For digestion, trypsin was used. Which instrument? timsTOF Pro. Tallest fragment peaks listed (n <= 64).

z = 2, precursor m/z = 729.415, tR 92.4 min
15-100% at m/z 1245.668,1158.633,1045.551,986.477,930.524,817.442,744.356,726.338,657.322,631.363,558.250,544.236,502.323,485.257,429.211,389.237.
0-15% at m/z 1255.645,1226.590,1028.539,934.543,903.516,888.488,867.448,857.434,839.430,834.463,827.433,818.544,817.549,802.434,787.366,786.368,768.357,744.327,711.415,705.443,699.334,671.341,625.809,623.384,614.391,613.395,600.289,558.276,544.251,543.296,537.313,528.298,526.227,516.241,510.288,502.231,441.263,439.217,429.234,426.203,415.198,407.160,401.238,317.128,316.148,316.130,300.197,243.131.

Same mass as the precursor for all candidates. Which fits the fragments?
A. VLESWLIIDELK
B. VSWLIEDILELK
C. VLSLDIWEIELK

The answer is C. The number of matched b and y ions is 3 for A, 2 for B and 9 for C.

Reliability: 99%
Annotation:
int(EI)	243.13
int(WE)	316.13
int(SLD)	316.15
y3	389.24
int(DIW)	415.20
int(IWE)	429.21
int(LSLD)	429.23
int(EIEL)	485.26
y4	502.32
b5-H2O	510.29
b5	528.30
int(DIWE)	544.24
int(WEIE)	558.25
y5	631.36
y6	817.44
y7	930.52
y8	1045.55
y9	1158.63
y10	1245.67